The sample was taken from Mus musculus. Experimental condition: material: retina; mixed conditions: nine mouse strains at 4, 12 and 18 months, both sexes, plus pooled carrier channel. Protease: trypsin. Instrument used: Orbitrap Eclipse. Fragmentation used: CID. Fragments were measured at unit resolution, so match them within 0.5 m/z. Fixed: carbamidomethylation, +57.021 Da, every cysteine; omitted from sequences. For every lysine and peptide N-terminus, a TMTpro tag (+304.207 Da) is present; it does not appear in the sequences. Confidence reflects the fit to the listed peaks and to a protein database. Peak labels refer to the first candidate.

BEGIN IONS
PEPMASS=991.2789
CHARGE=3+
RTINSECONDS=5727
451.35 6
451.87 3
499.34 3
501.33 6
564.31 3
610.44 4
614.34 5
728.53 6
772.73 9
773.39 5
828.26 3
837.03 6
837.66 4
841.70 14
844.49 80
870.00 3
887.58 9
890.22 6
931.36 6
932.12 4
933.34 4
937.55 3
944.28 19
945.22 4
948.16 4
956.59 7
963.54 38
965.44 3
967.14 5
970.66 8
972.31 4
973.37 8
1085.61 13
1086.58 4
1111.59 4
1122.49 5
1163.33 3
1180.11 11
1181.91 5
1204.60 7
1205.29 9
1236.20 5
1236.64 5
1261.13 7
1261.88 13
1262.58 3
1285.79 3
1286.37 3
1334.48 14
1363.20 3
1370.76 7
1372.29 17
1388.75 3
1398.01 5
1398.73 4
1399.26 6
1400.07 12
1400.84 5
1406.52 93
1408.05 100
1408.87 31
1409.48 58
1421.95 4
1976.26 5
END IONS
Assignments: 451.35 -> y1+, 564.31 -> y2+, 1111.59 -> y4+, 772.73 -> y5++, 837.03 -> y6++, 887.58 -> y7++, 944.28 -> y8++, 1180.11 -> y12++, 1236.20 -> y13++, 1285.79 -> y14++, 501.33 -> b2+, 614.34 -> b3+, 728.53 -> b4+, 841.70 -> b5+, 970.66 -> b6+, 1085.61 -> b7+, 931.36 -> b11++, 1976.26 -> b12+, 1086.58 -> b7+ isotope
Top candidate: PVINIEDLTEKDKLK
Probability: 0.99
Modified residues: only the fixed ones | Elemental formula: C110[13C]28H235N23[15N]8O38 | Calculated monoisotopic mass: 2970.8111 Da | Mass error: +1.3 ppm | Bonds covered: 14 of 14 | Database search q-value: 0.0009 | Source protein: Guanine nucleotide-binding protein G(T) subunit gamma-T1 (Gngt1, Q61012) | Observed mass: 2970.815 Da | Stretches of unproven order: none